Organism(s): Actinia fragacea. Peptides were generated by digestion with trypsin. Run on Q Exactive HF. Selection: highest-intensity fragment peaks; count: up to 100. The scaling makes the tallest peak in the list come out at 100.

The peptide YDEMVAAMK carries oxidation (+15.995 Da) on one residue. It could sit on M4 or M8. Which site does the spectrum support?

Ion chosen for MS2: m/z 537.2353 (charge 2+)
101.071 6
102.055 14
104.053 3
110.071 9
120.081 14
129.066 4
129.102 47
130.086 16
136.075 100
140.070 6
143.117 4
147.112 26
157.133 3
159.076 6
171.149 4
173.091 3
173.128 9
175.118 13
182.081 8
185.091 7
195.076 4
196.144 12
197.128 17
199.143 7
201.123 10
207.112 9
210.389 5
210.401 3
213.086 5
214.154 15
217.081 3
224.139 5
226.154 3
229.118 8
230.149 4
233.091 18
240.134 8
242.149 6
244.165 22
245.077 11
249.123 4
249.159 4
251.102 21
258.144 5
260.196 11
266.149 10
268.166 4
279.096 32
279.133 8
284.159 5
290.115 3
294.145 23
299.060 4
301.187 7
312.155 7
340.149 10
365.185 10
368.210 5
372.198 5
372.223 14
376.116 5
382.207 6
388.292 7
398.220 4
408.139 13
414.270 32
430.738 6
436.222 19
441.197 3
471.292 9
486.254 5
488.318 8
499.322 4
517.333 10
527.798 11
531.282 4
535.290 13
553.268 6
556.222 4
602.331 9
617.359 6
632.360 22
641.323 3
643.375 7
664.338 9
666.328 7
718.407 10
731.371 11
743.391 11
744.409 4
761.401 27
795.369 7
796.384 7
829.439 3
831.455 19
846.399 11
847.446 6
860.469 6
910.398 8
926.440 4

It is on M8, making the peptide YDEMVAAM[Oxidation]K. With the modification on M8 there is a fit to y(2) at 294.145, y(4) at 436.222 and y(5) at 535.290; with it on M4 there is not.

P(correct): 99%
Ions assigned: 102.06 (E immonium), 104.05 (M immonium), 129.10 (y(1)-H2O), 130.09 (y(1)-NH3), 136.08 (Y immonium), 147.11 (y(1)), 230.15 (y(2)-CH4SO), 242.15 (VAA internal), 251.10 (a(2)), 279.10 (b(2)), 290.12 (AAM[Oxidation] internal), 294.15 (y(2)), 301.19 (y(3)-CH4SO), 365.19 (y(3)), 372.22 (y(4)-CH4SO), 376.12 (DEM internal), 408.14 (b(3)), 436.22 (y(4)), 471.29 (y(5)-CH4SO), 535.29 (y(5)), 602.33 (y(6)-CH4SO), 666.33 (y(6)), 731.37 (y(7)-CH4SO), 795.37 (y(7)), 846.40 (y(8)-CH4SO), 910.40 (y(8))